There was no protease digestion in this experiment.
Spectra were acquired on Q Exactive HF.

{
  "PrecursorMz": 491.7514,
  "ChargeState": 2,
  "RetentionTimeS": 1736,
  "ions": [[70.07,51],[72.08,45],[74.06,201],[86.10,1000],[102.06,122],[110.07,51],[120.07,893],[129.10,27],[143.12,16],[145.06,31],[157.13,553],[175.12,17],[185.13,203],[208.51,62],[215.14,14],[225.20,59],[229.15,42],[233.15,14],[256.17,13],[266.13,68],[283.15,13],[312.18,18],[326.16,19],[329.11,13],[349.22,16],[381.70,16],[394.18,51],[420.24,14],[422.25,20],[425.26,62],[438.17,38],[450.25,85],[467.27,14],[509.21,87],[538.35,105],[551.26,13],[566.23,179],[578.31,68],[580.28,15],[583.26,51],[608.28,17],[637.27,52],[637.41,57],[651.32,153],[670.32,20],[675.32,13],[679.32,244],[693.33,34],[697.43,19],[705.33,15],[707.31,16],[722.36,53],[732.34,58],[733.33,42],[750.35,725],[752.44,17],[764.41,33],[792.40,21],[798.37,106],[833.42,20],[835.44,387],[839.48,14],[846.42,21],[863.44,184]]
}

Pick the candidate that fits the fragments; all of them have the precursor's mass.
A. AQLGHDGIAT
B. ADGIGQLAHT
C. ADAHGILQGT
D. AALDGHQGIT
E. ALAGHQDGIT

E

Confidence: 0.99
Peak labels: 74.06 -> immonium T, 86.10 -> immonium L/I, 102.06 -> y(1)-H2O, 110.07 -> immonium H, 120.07 -> y(1), 157.13 -> a(2), 185.13 -> b(2), 215.14 -> y(2)-H2O, 233.15 -> y(2), 256.17 -> b(3), 266.13 -> int. HQ, 394.18 -> int. AGHQ, 422.25 -> a(5), 438.17 -> int. GHQD, 450.25 -> b(5), 578.31 -> b(6), 670.32 -> y(6), 675.32 -> b(7)-H2O, 693.33 -> b(7), 722.36 -> a(8), 732.34 -> b(8)-H2O, 733.33 -> b(8)-NH3, 750.35 -> b(8), 798.37 -> y(8), 835.44 -> a(9), 846.42 -> b(9)-NH3, 863.44 -> b(9)
Likely interfering peptide: GSSDVIIHR, 2+, precursor 492.27. Ions: 145.06 -> b(2), 175.12 -> y(1), 312.18 -> y(2), 425.26 -> y(3), 538.35 -> y(4), 637.41 -> y(5), 752.44 -> y(6), 839.48 -> y(7)